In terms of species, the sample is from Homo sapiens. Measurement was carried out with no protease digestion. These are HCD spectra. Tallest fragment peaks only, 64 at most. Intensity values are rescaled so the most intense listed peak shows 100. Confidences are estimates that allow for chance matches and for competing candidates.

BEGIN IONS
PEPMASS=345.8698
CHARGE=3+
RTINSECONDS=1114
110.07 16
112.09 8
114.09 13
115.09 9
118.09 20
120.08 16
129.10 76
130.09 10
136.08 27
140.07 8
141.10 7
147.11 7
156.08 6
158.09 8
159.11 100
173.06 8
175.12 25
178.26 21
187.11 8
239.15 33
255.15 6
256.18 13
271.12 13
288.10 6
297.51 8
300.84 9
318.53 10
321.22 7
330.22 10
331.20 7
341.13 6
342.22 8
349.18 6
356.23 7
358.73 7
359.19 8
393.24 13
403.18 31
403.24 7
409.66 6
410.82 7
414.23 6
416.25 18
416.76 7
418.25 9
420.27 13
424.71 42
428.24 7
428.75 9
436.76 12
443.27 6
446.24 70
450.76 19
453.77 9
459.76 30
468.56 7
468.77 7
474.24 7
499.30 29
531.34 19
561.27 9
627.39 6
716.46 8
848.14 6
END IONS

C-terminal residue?
Valine, written V.

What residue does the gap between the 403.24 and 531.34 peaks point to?
The spacing of 128.10 matches lysine (K), whose residue mass is 128.09.

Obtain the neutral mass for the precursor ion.
Multiplying (m/z − 1.00728) by 3 gives a neutral mass of 1034.588 Da.

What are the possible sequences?
1. VRFKKGDSV (99%)

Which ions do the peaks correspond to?
118.09 -> y_1 | 468.77 -> y_8^2+ | 256.18 -> b_2 | 403.24 -> b_3 | 531.34 -> b_4 | 330.22 -> b_5^2+ | 716.46 -> b_6 | 358.73 -> b_6^2+ | 416.25 -> b_7^2+ | 459.76 -> b_8^2+ | 187.11 -> y_2-18 | 239.15 -> b_2-17 | 120.08 -> b_2-17^2+ | 321.22 -> b_5-18^2+ | 450.76 -> b_8-18^2+ | 112.09 -> imm. R-17